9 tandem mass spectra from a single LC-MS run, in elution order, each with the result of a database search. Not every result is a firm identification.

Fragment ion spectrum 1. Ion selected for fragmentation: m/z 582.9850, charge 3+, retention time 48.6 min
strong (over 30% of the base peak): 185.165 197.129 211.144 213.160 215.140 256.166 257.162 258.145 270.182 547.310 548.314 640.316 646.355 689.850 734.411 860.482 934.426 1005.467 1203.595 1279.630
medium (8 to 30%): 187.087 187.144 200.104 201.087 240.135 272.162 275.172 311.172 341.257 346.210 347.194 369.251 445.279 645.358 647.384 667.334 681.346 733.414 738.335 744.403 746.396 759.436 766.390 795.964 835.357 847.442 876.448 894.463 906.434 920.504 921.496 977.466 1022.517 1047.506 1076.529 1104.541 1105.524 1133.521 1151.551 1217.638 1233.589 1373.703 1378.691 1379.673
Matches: {"VGVIVGAEQQVAEVAQK plus a sodium ion in place of a proton (+21.982 Da), site not determined": "90%"}
Fragment matches: 256.166 (b3), 257.162 (y2-H2O), 258.145 (y2-NH3), 270.182 (int. GVI), 275.172 (y2), 341.257 (a4), 346.210 (y3), 369.251 (b4), 445.279 (y4), 640.316 (y12^2+), 667.334 (y6), 681.346 (y13-NH3^2+), 689.850 (y13^2+), 746.396 (y14^2+), 876.448 (y8-H2O), 894.463 (y8), 1022.517 (y9), 1151.551 (y10), 1279.630 (y12), 1378.691 (y13)

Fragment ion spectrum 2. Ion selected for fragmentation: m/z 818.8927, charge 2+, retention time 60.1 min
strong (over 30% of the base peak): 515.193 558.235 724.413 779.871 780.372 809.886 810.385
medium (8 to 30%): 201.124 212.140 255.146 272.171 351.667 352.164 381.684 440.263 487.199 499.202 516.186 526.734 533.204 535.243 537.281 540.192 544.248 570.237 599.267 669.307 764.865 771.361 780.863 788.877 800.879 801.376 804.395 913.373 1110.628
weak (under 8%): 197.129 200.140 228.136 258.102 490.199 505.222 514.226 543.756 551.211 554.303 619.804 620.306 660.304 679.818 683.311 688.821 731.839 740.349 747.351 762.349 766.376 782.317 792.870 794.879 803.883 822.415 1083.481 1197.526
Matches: {"SLGQFNLDGINPAPR and a calcium ion in place of two protons (+37.947 Da), position not fixed by the fragments": "25%", "none of these": "75%"}
Fragment matches: 201.124 (b2), 255.146 (y2-NH3), 272.171 (y2), 440.263 (y4), 537.281 (y5-NH3), 543.756 (y10-H2O^2+), 544.248 (y10-NH3^2+), 554.303 (y5), 724.413 (y7), 766.376 (y14-H2O^2+), 809.886 (precursor-H2O^2+), 810.385 (precursor-NH3^2+), 913.373 (b8), 1083.481 (b10), 1197.526 (b11)

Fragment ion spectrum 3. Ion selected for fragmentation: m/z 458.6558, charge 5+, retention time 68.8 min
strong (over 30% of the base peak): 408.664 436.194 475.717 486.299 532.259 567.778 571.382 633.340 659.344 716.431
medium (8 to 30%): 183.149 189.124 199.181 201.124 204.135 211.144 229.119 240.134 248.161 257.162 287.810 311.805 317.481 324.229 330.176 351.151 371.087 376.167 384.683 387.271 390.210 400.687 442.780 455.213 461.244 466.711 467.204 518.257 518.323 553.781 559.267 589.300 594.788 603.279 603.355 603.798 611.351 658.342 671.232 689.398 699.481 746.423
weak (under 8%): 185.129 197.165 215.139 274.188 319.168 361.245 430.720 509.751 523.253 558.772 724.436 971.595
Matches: {"KLLDNAAADLAAISGQKPLITK and a calcium ion in place of two protons (+37.947 Da), position not fixed by the fragments": "40%", "none of these": "60%"}
Fragment matches: 248.161 (y2), 324.229 (int. PLI), 361.245 (y3), 442.780 (y8^2+), 466.711 (b9-H2O^2+), 467.204 (b9-NH3^2+), 475.717 (b9^2+), 486.299 (y9^2+), 523.253 (b10-H2O^2+), 532.259 (b10^2+), 558.772 (b11-H2O^2+), 559.267 (b11-NH3^2+), 567.778 (b11^2+), 571.382 (y5), 594.788 (b12-NH3^2+), 699.481 (y6), 971.595 (y9)

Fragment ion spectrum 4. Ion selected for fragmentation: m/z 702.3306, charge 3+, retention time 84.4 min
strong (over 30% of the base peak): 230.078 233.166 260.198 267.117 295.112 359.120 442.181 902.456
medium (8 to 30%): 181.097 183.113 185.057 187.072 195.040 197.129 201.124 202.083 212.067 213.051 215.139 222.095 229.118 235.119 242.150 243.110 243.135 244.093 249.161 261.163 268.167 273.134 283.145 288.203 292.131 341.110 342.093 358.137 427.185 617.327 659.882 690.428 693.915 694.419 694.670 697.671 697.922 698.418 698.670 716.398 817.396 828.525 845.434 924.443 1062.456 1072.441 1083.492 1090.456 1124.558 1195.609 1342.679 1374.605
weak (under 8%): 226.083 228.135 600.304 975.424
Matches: unidentified

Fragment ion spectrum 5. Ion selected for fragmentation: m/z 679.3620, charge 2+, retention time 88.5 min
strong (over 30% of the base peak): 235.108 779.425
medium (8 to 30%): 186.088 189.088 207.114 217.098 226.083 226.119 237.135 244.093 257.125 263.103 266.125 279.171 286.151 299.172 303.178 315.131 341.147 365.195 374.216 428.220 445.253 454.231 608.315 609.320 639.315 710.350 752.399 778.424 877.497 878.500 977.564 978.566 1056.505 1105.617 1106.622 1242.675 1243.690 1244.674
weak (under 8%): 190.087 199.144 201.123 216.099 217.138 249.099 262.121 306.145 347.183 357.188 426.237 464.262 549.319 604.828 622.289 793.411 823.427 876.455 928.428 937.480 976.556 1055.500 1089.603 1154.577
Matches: {"LGQPQDIANAALF": "90%"}
Modified residues: none; Monoisotopic mass: 1356.7038 Da; Bonds covered: 6 of 12
Fragment matches: 279.171 (y2), 299.172 (b3), 622.289 (b6-NH3), 639.315 (b6), 752.399 (b7), 823.427 (b8), 937.480 (b9)

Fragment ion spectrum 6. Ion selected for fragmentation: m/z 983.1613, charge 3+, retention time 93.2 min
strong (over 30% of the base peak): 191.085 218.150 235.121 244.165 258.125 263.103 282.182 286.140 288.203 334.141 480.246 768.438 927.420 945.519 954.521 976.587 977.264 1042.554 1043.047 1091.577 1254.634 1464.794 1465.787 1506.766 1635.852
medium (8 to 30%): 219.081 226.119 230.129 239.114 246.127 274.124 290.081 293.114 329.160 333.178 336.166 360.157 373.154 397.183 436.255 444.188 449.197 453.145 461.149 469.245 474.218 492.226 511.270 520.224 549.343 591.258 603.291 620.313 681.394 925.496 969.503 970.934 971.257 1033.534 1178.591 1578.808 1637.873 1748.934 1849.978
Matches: {"FDAWAATVPHTIGNPLYHWTHLELR with an M+2 precursor": "90%"}
Modified residues: none; Monoisotopic mass: 2944.4773 Da; Bonds covered: 15 of 24
Fragment matches: 263.103 (b2), 288.203 (y2), 329.160 (int. AWA), 334.141 (b3), 336.166 (int. PHT), 373.154 (int. DAW), 444.188 (int. DAWA), 469.245 (y7-NH3^2+), 492.226 (a4), 511.270 (int. PLYH), 520.224 (b4), 591.258 (b5), 620.313 (int. PHTIGN), 768.438 (y6), 925.496 (y15^2+), 954.521 (y7), 1033.534 (y17-H2O^2+), 1042.554 (y17^2+), 1043.047 (y17^2+ isotope), 1091.577 (y8), 1254.634 (y9), 1464.794 (y11), 1465.787 (y11 isotope), 1578.808 (y12), 1635.852 (y13), 1748.934 (y14), 1849.978 (y15)

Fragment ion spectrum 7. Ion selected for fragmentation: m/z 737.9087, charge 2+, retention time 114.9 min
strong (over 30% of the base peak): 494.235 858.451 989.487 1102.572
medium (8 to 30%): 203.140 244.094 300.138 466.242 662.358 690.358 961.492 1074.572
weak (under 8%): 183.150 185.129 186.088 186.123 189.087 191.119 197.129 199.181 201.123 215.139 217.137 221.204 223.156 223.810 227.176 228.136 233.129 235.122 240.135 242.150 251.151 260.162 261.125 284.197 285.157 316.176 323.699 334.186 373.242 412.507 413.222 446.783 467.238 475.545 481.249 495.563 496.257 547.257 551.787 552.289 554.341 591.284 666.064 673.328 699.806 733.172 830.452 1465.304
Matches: {"DQLHPVPAMLLGAL": "70%", "DQLHPVPAMILGAL": "30%"}
Mass alone cannot separate the I and L versions.
Fragment matches for the first candidate: 185.129 (y2-H2O), 197.129 (int. PV), 199.181 (int. LL-CO), 203.140 (y2), 223.156 (int. LH-CO), 227.176 (int. LL), 242.150 (y3-H2O), 244.094 (b2), 251.151 (int. LH), 260.162 (y3), 284.197 (int. LLG), 300.138 (int. PAM), 334.186 (int. HPV), 373.242 (y4), 413.222 (int. PAML), 466.242 (a4), 494.235 (b4), 496.257 (int. PVPAM), 551.787 (b10^2+), 591.284 (b5), 662.358 (a6), 673.328 (b6-NH3), 690.358 (b6), 830.452 (a8), 858.451 (b8), 961.492 (a9), 989.487 (b9), 1074.572 (a10), 1102.572 (b10)

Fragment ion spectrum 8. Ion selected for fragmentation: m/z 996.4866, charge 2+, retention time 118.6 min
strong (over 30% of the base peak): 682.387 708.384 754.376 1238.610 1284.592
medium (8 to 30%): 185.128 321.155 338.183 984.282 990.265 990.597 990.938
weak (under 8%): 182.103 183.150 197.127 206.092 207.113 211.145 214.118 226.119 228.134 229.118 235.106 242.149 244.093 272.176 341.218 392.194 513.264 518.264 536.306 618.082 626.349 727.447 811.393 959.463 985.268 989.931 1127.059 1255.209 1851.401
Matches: {"LAVGLYDGMNLDWLAYR plus a sodium ion in place of a proton (+21.982 Da), site not determined": "40%", "none of these": "60%"}
Fragment matches: 185.128 (b2), 207.113 (int. AY-CO), 228.134 (int. NL), 229.118 (int. LD), 235.106 (int. AY), 321.155 (y2-NH3), 338.183 (y2), 341.218 (b4), 392.194 (y3-NH3), 708.384 (y5), 754.376 (b7), 811.393 (b8), 1238.610 (y10), 1284.592 (b12)

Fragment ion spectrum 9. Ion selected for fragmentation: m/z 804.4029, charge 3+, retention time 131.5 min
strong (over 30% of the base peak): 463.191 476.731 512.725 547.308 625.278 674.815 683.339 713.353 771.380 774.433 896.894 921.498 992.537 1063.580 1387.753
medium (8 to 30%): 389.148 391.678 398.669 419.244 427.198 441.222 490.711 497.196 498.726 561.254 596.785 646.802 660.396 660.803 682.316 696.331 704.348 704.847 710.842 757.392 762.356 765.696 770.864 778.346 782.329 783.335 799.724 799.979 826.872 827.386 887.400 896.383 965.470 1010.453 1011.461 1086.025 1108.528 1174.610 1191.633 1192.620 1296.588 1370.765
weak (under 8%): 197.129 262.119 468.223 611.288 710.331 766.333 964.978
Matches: {"VPGTQFQLDPVQAAFNIGAMIR and a potassium ion in place of a proton (+37.956 Da), position not fixed by the fragments": "90%"}
Fragment matches: 197.129 (b2), 419.244 (y3), 547.308 (y5), 762.356 (y14-NH3^2+), 770.864 (y14^2+), 771.380 (y21^3+), 774.433 (y7), 921.498 (y8), 964.978 (y17^2+), 992.537 (y9), 1063.580 (y10), 1174.610 (y11-NH3), 1191.633 (y11), 1387.753 (y13)

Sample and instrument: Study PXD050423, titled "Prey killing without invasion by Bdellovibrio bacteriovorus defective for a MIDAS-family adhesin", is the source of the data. Conditions of this sample: organism: Escherichia coli prey with Bdellovibrio bacteriovorus predator; strain: B. bacteriovorus HD100 Δbd0875 on E. coli S17-1; material: empty bdelloplasts enriched by Percoll gradient; genotype: predator deletion of bd0875 (MIDAS adhesin). The protein sample was treated with trypsin for digestion. Setup: Q Exactive, HCD.